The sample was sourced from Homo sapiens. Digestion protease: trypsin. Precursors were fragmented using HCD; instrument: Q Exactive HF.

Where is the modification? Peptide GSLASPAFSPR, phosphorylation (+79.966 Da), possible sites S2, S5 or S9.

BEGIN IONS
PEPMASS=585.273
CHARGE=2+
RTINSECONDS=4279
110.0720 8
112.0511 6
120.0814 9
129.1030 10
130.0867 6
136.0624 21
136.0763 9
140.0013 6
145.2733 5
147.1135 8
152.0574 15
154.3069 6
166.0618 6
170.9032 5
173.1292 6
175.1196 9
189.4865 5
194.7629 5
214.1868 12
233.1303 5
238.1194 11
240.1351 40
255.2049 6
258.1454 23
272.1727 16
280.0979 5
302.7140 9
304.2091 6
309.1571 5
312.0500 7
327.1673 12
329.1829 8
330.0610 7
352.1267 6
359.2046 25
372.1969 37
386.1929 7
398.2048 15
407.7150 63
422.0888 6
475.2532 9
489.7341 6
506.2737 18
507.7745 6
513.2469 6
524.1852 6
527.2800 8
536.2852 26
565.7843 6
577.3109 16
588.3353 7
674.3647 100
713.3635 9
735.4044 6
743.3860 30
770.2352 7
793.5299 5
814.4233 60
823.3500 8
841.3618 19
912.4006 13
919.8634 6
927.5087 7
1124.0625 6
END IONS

The location is S5: GSLAS(+79.97)PAFSPR. For b3 at 258.1454, y7 at 841.3618 and y8 at 912.4006, S5 gives a match and placement on S2 gives none. Agreement with y3 at 359.2046, y4 at 506.2737 and y6 at 674.3647 is found for S5 but not for S9.

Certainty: 99%
Assigned peaks: 120.0814 -> immonium F, 175.1196 -> y1, 240.1351 -> b3-H2O, 258.1454 -> b3, 272.1727 -> y2, 329.1829 -> b4, 352.1267 -> LAS(+79.97) internal, 359.2046 -> y3, 372.1969 -> y7-H3PO4^2, 398.2048 -> b5-H3PO4, 407.7150 -> y8-H3PO4^2, 506.2737 -> y4, 507.7745 -> y10-H3PO4^2, 513.2469 -> y9^2, 536.2852 -> parent-H3PO4^2, 577.3109 -> y5, 674.3647 -> y6, 713.3635 -> b8-H3PO4, 743.3860 -> y7-H3PO4, 814.4233 -> y8-H3PO4, 823.3500 -> y7-H2O, 841.3618 -> y7, 912.4006 -> y8, 927.5087 -> y9-H3PO4